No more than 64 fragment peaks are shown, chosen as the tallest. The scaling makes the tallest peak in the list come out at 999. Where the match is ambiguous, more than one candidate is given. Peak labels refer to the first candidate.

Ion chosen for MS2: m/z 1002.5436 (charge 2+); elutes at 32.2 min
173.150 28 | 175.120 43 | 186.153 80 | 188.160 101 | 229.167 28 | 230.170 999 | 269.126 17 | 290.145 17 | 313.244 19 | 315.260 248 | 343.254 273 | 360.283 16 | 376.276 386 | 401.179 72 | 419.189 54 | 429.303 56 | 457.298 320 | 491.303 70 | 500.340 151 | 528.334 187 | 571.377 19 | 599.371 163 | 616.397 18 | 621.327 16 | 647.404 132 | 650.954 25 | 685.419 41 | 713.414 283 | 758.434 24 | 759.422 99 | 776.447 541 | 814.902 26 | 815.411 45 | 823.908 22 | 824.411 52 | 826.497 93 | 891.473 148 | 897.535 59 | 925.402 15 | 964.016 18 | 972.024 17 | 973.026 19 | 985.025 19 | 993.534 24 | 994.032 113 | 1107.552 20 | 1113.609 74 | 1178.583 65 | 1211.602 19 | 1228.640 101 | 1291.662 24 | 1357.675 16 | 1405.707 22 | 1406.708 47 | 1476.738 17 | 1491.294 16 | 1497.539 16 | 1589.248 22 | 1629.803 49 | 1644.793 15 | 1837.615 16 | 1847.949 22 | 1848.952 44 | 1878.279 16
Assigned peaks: intact tag at 230.170 | a1 at 315.260 | b1 at 343.254 | y1 at 376.276 | internal DER at 401.179 | a2 at 429.303 | b2 at 457.298 | y2 at 491.303 | a3 at 500.340 | b3 at 528.334 | a4 at 571.377 | b4 at 599.371 | y3 at 647.404 | a5 at 685.419 | b5 at 713.414 | y4-H2O at 758.434 | y4-NH3 at 759.422 | y4 at 776.447 | b13++ at 814.902 | b6 at 826.497 | y5 at 891.473 | b7 at 897.535 | parent-H2O++ at 993.534 | parent-NH3++ at 994.032 | y7 at 1107.552 | b9 at 1113.609 | y8 at 1178.583 | b10-NH3 at 1211.602 | b10 at 1228.640 | y9 at 1291.662 | b11 at 1357.675 | y10 at 1405.707 | y11 at 1476.738 | y13-NH3 at 1644.793
Proposed peptide: [TMT6plex]-INAANIATDDERDK[TMT6plex]
Estimated probability: 0.99
Close rivals: none
Calculated mass: 2003.0689 Da; Precursor error: +1.9 ppm; Explained intensity: 84%; Backbone bonds with an ion: 12 of 13; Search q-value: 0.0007

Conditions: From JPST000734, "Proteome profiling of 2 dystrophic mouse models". Taxon: Mus musculus. Sample details: strain: C57BL/6 background; material: tibialis anterior muscle; health: mixed: healthy and Duchenne muscular dystrophy models; time: 80 weeks of age; multiplexed genotypes: wild type, mdx, mdx52 (3 mice each); fraction: IEF fraction 35. The digesting enzyme was trypsin. How were the spectra acquired? On Q Exactive, using HCD.